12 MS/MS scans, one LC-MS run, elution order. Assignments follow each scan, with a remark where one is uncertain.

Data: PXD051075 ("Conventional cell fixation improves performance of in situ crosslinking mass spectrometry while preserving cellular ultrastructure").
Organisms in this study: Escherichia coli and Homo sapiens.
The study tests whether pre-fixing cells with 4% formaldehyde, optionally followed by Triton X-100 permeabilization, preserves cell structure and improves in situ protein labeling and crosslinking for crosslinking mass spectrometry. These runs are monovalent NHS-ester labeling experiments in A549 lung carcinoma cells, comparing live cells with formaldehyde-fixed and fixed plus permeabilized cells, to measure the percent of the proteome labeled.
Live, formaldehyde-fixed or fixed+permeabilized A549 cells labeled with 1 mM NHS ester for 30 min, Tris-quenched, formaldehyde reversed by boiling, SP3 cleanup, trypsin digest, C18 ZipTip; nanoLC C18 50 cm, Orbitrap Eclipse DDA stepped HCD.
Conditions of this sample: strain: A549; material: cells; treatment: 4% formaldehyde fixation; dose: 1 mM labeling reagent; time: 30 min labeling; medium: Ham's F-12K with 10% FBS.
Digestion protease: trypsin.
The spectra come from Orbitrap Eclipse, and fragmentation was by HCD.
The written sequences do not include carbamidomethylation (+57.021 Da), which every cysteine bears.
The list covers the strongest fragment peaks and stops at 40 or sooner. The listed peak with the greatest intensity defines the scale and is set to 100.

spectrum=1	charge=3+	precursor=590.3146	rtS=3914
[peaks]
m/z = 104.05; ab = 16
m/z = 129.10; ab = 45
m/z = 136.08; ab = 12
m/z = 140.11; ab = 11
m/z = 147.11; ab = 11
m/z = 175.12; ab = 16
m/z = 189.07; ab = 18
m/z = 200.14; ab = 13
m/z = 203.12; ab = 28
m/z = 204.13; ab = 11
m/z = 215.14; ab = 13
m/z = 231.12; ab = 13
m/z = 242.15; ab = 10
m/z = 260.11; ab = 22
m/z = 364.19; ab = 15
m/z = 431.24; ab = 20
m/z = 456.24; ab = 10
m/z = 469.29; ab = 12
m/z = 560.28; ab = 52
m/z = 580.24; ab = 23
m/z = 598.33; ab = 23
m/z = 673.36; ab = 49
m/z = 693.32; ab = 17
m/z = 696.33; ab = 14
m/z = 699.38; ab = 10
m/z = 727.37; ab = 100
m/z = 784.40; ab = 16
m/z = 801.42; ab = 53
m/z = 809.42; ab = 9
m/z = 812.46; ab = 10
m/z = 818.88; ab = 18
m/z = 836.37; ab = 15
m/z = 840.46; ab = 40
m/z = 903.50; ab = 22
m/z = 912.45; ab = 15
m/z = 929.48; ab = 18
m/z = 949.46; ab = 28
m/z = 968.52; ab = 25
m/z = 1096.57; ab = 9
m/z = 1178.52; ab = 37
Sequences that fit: {"RK[Propionyl]QEELQQLEQQR": "90%"}
Modifications: propionylation on K2; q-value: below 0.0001; Precursor neutral mass: 1767.922 Da; Stretches of unproven order: R1-Q3
Annotation: y1 = 175.12, LQ internal = 242.15, b5²⁺ = 364.19, y3 = 431.24, y7-H2O²⁺ = 456.24, b3 = 469.29, y4 = 560.28, b4 = 598.33, y5 = 673.36, a5 = 699.38, b5 = 727.37, y6-NH3 = 784.40, y6 = 801.42, a6 = 812.46, b6 = 840.46, y7-NH3 = 912.45, y7 = 929.48, b7 = 968.52, b8 = 1096.57

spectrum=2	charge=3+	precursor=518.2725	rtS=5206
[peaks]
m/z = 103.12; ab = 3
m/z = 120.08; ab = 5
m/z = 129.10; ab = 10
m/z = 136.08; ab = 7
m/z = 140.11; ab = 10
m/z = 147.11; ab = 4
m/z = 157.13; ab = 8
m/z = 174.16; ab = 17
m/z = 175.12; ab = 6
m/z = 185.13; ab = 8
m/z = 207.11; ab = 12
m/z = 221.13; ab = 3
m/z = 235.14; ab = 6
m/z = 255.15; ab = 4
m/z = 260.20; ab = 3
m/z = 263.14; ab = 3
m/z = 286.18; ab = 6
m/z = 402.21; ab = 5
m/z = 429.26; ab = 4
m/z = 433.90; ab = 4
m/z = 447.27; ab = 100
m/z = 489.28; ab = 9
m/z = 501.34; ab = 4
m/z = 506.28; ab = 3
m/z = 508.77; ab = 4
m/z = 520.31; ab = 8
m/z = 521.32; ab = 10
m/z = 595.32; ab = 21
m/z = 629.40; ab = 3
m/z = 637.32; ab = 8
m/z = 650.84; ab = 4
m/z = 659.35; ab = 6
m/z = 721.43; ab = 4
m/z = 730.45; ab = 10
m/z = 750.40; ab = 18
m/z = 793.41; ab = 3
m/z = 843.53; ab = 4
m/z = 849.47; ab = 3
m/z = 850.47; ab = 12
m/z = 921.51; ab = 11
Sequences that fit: {"YVECSALTQK[Propionyl]GLK": "40%"}
Precursor neutral mass: 1551.796 Da
Annotation: y1-H2O = 129.10, immonium Y = 136.08, y1 = 147.11, a2 = 235.14, y2 = 260.20, b2 = 263.14, y4 = 501.34, y5 = 629.40, y6 = 730.45, y7 = 843.53

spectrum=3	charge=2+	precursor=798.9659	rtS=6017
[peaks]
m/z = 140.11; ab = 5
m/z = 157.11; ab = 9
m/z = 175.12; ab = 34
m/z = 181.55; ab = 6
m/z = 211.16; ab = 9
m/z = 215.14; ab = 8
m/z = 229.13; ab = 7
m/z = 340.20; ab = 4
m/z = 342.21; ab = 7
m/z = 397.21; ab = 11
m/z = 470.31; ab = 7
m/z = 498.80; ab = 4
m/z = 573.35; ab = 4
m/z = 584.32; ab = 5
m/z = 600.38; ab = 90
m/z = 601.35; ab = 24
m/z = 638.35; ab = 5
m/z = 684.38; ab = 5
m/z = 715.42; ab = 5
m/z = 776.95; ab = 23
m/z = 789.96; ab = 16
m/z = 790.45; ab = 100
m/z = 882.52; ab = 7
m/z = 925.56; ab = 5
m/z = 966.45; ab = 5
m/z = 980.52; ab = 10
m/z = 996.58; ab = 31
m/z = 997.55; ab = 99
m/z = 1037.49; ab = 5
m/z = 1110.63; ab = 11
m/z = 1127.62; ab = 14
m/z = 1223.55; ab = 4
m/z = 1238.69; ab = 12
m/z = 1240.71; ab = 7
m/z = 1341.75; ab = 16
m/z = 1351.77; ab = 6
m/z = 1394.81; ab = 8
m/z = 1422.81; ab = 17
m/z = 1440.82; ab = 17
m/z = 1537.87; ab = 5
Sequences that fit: {"RVTIMPK[Propionyl]DIQLAR": "90%"}
Modifications: propionylation on K7; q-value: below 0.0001; Precursor neutral mass: 1595.917 Da; Stretches of unproven order: P6-K7
Annotation: y1-H2O = 157.11, y1 = 175.12, TI internal = 215.14, y2-NH3 = 229.13, b3-NH3 = 340.20, y3-NH3 = 342.21, PK[Propionyl]D internal = 397.21, b4 = 470.31, y8²⁺ = 498.80, a5 = 573.35, b5-NH3 = 584.32, y5 = 600.38, b5 = 601.35, PK[Propionyl]DIQ internal = 638.35, parent-H2O²⁺ = 789.96, parent-NH3²⁺ = 790.45, b7 = 882.52, b8-NH3 = 980.52, y8 = 996.58, b8 = 997.55, b9 = 1110.63, y9 = 1127.62, b10 = 1238.69, y10 = 1240.71, y11 = 1341.75, b11 = 1351.77, a12 = 1394.81, b12 = 1422.81, y12 = 1440.82

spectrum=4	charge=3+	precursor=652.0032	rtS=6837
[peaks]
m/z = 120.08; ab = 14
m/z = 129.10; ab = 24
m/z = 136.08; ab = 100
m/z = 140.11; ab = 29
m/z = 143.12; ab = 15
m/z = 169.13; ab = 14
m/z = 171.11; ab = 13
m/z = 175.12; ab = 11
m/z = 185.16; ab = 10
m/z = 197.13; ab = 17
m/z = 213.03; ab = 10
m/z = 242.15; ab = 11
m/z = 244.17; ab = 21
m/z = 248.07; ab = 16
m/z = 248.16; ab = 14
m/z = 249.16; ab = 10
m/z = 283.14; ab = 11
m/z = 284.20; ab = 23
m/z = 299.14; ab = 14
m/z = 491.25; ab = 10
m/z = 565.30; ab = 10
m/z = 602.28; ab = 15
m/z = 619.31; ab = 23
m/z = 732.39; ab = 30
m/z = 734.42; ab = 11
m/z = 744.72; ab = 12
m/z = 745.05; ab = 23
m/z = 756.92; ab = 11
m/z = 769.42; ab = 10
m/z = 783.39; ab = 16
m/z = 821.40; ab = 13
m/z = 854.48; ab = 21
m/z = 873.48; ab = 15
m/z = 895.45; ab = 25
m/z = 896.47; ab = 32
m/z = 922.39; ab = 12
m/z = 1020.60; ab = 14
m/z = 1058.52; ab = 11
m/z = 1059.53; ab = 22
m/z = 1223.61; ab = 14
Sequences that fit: {"KYGK[Propionyl]SLYYYIQQDTK": "25%", "K[Propionyl]YGKSLYYYIQQDTK": "15%"}
The peaks do not settle the modification site.
Precursor neutral mass: 1952.988 Da
Annotation (first sequence): y1-H2O = 129.10, immonium Y = 136.08, y2 = 248.16, y4 = 491.25, y5-NH3 = 602.28, y5 = 619.31, y6 = 732.39, y7 = 895.45, y8 = 1058.52

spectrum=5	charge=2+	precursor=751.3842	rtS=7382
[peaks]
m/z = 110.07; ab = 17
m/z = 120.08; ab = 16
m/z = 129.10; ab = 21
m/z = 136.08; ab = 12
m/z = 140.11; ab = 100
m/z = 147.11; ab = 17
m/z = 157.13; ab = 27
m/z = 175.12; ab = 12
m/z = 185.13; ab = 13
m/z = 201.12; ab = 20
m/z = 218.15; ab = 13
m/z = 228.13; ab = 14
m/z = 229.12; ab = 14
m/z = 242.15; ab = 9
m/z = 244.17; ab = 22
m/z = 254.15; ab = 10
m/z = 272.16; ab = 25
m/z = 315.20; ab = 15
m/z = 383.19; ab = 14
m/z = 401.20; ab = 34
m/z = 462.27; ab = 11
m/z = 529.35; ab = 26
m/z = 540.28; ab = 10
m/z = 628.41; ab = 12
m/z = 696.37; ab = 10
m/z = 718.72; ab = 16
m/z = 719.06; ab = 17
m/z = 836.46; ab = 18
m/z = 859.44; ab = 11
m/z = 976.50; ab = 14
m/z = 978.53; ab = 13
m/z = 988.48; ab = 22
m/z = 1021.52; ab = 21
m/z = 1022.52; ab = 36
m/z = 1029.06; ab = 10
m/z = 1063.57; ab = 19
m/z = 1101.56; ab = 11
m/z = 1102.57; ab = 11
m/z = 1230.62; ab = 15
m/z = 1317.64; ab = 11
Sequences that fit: {"K[Propionyl]SEIEYYAMLAK": "80%", "[Propionyl]-KSEIEYYAMLAK": "10%"}
The peaks do not settle the modification site.
Precursor neutral mass: 1500.754 Da
Annotation (first sequence): y1-H2O = 129.10, immonium Y = 136.08, y1 = 147.11, a1 = 157.13, y2-NH3 = 201.12, y2 = 218.15, a2 = 244.17, b2-H2O = 254.15, b2 = 272.16, b3-H2O = 383.19, b3 = 401.20, y4 = 462.27, y6 = 696.37, y7 = 859.44, y8 = 988.48, y9 = 1101.56, y9+i = 1102.57, y10 = 1230.62, y11 = 1317.64

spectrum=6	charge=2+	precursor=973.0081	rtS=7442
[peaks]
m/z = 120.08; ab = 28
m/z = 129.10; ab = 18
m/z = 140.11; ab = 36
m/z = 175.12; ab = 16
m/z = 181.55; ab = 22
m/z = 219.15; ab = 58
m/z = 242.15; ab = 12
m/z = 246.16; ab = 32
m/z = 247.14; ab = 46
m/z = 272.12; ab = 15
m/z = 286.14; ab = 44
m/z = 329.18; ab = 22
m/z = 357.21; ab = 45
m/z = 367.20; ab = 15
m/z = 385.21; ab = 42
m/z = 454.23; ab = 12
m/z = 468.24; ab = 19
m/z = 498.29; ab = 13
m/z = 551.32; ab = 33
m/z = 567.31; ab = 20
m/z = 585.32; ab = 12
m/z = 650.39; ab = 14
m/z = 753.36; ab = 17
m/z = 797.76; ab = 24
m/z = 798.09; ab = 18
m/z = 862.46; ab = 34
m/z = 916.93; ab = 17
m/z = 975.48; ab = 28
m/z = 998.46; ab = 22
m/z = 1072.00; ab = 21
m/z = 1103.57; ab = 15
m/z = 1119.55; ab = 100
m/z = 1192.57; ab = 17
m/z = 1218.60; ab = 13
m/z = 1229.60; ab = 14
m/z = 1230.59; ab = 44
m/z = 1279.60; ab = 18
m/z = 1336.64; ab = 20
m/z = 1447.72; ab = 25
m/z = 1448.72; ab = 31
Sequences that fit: {"LGDVISIQPCPDVK[Propionyl]YGK": "85%"}
Modifications: propionylation on K14; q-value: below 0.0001; Precursor neutral mass: 1944.002 Da; Stretches of unproven order: L1-D3, I7-Q8, P9-C10, P11-D12, Y15-K17
Annotation: y1-H2O = 129.10, GDV internal = 272.12, b3 = 286.14, SIQ internal = 329.18, a4 = 357.21, y3 = 367.20, b4 = 385.21, b5 = 498.29, y4 = 551.32, b6-H2O = 567.31, b6 = 585.32, y5 = 650.39, PCPDVK[Propionyl] internal = 753.36, y7 = 862.46, y9 = 1119.55, y10-H2O = 1229.60, y10-NH3 = 1230.59, y12 = 1447.72, y12+i = 1448.72

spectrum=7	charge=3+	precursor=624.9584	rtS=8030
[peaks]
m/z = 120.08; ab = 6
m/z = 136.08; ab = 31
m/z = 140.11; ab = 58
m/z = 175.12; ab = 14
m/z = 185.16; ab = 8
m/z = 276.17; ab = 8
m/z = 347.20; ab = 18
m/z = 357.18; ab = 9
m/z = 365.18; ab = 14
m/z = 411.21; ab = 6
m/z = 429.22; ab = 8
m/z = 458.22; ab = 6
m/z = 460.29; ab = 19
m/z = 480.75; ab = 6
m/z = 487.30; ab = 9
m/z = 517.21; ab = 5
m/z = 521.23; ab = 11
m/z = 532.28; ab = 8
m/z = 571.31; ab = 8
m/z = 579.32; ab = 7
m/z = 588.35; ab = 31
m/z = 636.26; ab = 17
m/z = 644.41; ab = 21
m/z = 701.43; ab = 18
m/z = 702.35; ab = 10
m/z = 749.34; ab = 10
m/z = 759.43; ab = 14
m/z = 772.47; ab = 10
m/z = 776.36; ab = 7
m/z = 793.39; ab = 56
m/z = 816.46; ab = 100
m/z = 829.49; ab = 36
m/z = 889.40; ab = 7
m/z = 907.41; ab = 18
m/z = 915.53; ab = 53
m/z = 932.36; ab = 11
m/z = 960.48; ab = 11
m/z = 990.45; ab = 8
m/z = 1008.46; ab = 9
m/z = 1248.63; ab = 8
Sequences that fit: {"K[Propionyl]GTDIMYTGTLDCWR": "75%", "[Propionyl]-KGTDIMYTGTLDCWR": "10%"}
The peaks do not settle the modification site.
Precursor neutral mass: 1871.853 Da
Annotation (first sequence): immonium Y = 136.08, y1 = 175.12, b4 = 458.22, y3 = 521.23, b5 = 571.31, y4 = 636.26, b6 = 702.35, y5 = 749.34, y7-H2O = 889.40, y7 = 907.41, y8-H2O = 990.45, y8 = 1008.46

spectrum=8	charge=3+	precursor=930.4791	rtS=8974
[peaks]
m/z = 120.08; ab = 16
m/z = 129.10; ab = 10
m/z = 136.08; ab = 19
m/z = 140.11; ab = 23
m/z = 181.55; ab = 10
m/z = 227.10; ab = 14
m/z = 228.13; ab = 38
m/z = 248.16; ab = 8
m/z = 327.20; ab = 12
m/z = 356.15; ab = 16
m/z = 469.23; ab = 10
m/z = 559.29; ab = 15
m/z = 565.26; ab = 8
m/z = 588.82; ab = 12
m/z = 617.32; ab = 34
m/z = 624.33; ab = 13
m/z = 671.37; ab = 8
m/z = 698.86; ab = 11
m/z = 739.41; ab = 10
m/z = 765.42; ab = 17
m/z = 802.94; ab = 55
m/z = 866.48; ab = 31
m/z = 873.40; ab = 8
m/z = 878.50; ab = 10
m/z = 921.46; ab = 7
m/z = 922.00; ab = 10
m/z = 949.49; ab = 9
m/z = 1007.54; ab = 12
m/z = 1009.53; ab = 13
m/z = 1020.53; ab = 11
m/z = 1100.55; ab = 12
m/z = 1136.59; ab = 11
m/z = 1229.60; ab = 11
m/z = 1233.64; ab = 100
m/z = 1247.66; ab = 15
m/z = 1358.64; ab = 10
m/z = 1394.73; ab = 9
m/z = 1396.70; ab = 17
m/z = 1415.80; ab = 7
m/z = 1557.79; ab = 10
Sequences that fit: {"VLVSYK[Propionyl]GEN[Deamidated]KAFYPEEISSMVLTK": "35%"}
Precursor neutral mass: 2788.415 Da
Annotation: immonium F = 120.08, y1-H2O = 129.10, immonium Y = 136.08, y2 = 248.16, PEE internal = 356.15, PEEI internal = 469.23, y11²⁺ = 617.32, y12²⁺ = 698.86, y7 = 765.42, y8 = 878.50, y9 = 1007.54, y10 = 1136.59, y11 = 1233.64, y12 = 1396.70

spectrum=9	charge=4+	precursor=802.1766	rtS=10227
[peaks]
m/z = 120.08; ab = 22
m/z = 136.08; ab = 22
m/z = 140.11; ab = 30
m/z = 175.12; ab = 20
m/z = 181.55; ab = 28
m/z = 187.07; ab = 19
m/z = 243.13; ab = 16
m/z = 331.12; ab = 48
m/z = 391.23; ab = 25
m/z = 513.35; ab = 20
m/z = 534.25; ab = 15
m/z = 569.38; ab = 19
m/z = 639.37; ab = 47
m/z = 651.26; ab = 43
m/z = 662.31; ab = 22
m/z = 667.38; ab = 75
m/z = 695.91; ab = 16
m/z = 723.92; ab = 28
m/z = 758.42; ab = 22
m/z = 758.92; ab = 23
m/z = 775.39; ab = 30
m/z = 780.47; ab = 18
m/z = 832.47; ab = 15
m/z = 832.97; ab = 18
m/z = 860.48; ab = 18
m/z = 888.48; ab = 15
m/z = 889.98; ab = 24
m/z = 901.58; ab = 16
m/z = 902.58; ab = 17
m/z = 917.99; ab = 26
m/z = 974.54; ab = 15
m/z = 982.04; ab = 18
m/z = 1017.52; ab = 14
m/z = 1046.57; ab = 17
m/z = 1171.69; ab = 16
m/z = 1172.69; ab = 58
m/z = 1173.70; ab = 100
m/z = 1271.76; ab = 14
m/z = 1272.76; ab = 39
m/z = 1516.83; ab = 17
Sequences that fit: {"K[Propionyl]DGNASGTTLLEALDCILPPTRPTDKPLR": "30%"}
Precursor neutral mass: 3204.677 Da
Annotation: y1 = 175.12, y4 = 513.35, y11²⁺ = 639.37, y12²⁺ = 695.91, y14²⁺ = 832.47, y14²⁺+i = 832.97, y15²⁺ = 889.98, y17²⁺ = 982.04, y18²⁺ = 1046.57

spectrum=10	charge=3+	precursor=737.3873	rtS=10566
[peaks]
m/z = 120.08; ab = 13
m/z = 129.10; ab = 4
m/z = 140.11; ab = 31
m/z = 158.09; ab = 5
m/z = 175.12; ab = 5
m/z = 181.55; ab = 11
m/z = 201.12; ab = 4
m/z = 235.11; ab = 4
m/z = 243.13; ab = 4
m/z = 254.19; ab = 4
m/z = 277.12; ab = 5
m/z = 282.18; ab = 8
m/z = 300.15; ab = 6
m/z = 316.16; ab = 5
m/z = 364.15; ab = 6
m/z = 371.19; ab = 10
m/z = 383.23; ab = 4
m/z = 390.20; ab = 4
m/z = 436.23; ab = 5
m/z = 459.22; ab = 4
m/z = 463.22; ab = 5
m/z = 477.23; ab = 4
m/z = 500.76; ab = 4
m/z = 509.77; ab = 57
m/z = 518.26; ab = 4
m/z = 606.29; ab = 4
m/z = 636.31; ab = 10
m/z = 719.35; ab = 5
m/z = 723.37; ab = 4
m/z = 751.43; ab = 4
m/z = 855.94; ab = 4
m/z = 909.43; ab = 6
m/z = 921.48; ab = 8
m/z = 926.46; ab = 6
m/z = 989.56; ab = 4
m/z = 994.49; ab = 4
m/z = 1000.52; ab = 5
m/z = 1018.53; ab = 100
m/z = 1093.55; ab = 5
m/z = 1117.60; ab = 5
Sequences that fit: {"VSFELFADK[Propionyl]VPK[Propionyl]TAENFR": "90%"}
Modifications: propionylation on K9 and propionylation on K12; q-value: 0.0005; Precursor neutral mass: 2209.140 Da; Stretches of unproven order: V1-E4, L5-F6, A7-D8, K12-T13, A14-E15, N16-F17
Annotation: immonium F = 120.08, y1-NH3 = 158.09, y1 = 175.12, SF internal = 235.11, EL internal = 243.13, PK[Propionyl]-CO internal = 254.19, FE internal = 277.12, PK[Propionyl] internal = 282.18, DK[Propionyl] internal = 300.15, b3-H2O = 316.16, SFE internal = 364.15, ADK[Propionyl] internal = 371.19, PK[Propionyl]T internal = 383.23, FEL internal = 390.20, y3 = 436.23, b4 = 463.22, SFEL internal = 477.23, y8-H2O²⁺ = 500.76, y8²⁺ = 509.77, FADK[Propionyl] internal = 518.26, y5 = 636.31, b6 = 723.37, b8 = 909.43, y7 = 921.48, y8-H2O = 1000.52, y8 = 1018.53, b9 = 1093.55, y9 = 1117.60

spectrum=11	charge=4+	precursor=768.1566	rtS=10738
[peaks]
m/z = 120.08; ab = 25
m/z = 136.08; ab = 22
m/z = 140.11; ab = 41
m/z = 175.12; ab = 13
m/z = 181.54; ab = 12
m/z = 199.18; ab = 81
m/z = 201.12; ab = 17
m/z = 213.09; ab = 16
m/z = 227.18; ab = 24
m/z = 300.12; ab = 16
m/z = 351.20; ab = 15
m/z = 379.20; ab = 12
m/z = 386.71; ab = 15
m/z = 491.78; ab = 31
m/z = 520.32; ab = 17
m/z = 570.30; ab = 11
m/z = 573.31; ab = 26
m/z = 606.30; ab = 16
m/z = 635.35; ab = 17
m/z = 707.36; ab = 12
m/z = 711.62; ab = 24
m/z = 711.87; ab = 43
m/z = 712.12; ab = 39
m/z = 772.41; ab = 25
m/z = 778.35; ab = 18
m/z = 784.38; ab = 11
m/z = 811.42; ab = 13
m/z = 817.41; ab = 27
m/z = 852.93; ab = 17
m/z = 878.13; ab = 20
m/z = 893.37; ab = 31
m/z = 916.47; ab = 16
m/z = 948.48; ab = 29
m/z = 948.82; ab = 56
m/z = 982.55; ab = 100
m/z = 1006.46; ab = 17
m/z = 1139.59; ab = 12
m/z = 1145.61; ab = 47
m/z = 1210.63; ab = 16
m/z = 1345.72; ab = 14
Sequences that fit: {"LIPDSIGK[Propionyl]DIEKACQSIYPLHDVFVR": "20%", "LIPDSIGKDIEK[Propionyl]ACQSIYPLHDVFVR": "15%"}
The peaks do not settle the modification site.
Precursor neutral mass: 3068.597 Da
Annotation (first sequence): immonium F = 120.08, immonium Y = 136.08, y1 = 175.12, a2 = 199.18, SI internal = 201.12, PD internal = 213.09, b2 = 227.18, PDS internal = 300.12, y6²⁺ = 386.71, y8²⁺ = 491.78, y4 = 520.32, y9²⁺ = 573.31, y5 = 635.35, y24⁴⁺ = 711.62, y24⁴⁺+i = 711.87, y24⁴⁺+2i = 712.12, y6 = 772.41, y13²⁺ = 817.41, y14²⁺ = 852.93, y24³⁺ = 948.48, y24³⁺+i = 948.82, y8 = 982.55, y9 = 1145.61, y11 = 1345.72

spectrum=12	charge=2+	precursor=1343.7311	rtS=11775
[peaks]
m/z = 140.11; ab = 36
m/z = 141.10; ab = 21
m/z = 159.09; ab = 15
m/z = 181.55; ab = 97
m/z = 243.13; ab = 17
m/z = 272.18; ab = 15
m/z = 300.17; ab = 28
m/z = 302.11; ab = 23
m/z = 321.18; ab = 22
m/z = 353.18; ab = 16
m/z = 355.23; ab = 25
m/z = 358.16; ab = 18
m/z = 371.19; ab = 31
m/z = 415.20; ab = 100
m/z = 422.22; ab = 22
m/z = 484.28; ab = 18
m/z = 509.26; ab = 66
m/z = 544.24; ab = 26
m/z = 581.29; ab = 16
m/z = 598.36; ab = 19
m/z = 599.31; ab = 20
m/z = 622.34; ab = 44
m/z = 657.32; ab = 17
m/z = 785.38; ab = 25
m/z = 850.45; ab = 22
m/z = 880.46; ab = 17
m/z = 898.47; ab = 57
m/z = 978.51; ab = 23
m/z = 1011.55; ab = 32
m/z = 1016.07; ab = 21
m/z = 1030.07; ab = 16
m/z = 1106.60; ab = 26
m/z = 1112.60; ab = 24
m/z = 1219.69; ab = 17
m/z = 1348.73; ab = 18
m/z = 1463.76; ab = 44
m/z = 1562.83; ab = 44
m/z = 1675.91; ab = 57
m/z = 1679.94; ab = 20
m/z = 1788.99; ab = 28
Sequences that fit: {"IWDLEGK[Propionyl]IIVDELKQEVISTSSK": "90%"}
Modifications: propionylation on K7; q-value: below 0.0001; Precursor neutral mass: 2685.448 Da; Stretches of unproven order: I1-W2, L4-E5, G6-K7, E16-V17, S21-K23
Annotation: immonium W = 159.09, LE internal = 243.13, a2 = 272.18, b2 = 300.17, WD internal = 302.11, y3 = 321.18, EGK[Propionyl]-H2O internal = 353.18, GK[Propionyl]I internal = 355.23, DLE internal = 358.16, EGK[Propionyl] internal = 371.19, b3 = 415.20, y4 = 422.22, LEGK[Propionyl] internal = 484.28, y5 = 509.26, WDLE internal = 544.24, y6 = 622.34, b5 = 657.32, y8 = 850.45, b7-H2O = 880.46, b7 = 898.47, y9 = 978.51, b8 = 1011.55, y10 = 1106.60, y11 = 1219.69, y12 = 1348.73, y13 = 1463.76, y14 = 1562.83, y15 = 1675.91, y16 = 1788.99